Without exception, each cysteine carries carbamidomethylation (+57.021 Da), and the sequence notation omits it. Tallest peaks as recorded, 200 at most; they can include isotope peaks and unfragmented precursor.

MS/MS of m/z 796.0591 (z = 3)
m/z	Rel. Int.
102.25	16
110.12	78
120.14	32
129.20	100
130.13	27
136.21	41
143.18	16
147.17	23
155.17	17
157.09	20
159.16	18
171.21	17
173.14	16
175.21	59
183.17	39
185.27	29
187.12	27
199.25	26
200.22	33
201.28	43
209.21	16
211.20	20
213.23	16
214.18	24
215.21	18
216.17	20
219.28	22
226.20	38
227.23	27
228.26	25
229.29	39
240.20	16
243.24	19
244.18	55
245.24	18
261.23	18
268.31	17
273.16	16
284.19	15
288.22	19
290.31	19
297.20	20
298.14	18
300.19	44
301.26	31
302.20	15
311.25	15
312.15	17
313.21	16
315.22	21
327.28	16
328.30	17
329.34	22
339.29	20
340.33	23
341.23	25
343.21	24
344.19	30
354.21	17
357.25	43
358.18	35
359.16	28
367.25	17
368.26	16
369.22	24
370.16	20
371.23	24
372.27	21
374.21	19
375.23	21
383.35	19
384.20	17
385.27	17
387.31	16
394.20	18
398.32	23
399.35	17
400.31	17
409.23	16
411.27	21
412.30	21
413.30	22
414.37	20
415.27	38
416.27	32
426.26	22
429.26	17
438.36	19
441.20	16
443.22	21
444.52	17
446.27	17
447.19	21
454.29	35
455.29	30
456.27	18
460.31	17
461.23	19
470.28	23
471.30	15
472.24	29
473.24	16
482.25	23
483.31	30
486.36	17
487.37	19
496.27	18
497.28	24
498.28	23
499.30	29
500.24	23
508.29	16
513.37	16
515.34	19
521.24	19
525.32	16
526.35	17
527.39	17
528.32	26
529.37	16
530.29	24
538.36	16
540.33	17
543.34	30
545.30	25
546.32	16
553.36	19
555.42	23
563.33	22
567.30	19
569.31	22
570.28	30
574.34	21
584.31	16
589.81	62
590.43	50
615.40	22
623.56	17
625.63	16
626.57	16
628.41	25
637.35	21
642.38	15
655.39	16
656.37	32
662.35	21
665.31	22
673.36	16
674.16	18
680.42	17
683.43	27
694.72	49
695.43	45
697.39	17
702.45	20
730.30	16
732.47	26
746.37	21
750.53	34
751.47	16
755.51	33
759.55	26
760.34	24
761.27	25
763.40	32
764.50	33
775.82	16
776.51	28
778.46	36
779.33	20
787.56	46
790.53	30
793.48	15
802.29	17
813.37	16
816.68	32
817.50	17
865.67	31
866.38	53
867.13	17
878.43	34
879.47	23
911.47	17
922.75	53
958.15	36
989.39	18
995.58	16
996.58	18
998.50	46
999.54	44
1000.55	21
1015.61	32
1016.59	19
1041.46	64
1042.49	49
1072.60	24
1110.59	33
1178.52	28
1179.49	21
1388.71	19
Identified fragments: {"175.21": "y1 +R", "288.22": "y2 +L", "416.27": "y3 +Q", "545.30": "y4 +E", "763.40": "y5 +W[Dioxidation]", "878.43": "y6 +D", "1041.46": "y7 +Y", "1178.52": "y8 +H", "589.81": "y8++", "1388.71": "y10 +PL", "694.72": "y10++", "759.55": "y11++ +E", "816.68": "y12++ +N", "866.38": "y13++ +V", "922.75": "y14++ +I", "958.15": "y15++ +A", "1015.61": "y16++ +D", "244.18": "b2 +KD", "357.25": "b3 +L", "472.24": "b4 +D", "543.34": "b5 +A", "656.37": "b6 +I", "755.51": "b7 +V", "998.50": "b9 +NE", "673.36": "b12++ +PLH", "157.09": "y1-H2O", "398.32": "y3-H2O", "528.32": "y4-NH3", "226.20": "b2-H2O", "454.29": "b4-H2O", "525.32": "b5-H2O", "216.17": "a2", "110.12": "immonium H", "136.21": "immonium Y", "879.47": "y6 isotope", "1042.49": "y7 isotope", "1179.49": "y8 isotope"}
Likeliest peptide: KDLDAIVNEPLHYDW[Dioxidation]EQLR (0.90)
Calculated monoisotopic mass: 2385.1601 Da; Intensity explained: 27%; Bonds covered: 16 of 18; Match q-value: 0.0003; Measured neutral mass: 2385.155 Da; Order taken from the database: K1-D2, P10-L11

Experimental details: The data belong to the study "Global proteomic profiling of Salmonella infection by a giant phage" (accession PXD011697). Recorded for this sample: organism: Salmonella enterica serovar Typhimurium; material: cells; medium: M9CA medium with glucose. Protease: trypsin. Recorded on Orbitrap Fusion Lumos. The fragment scans are low resolution (about ±0.5 m/z).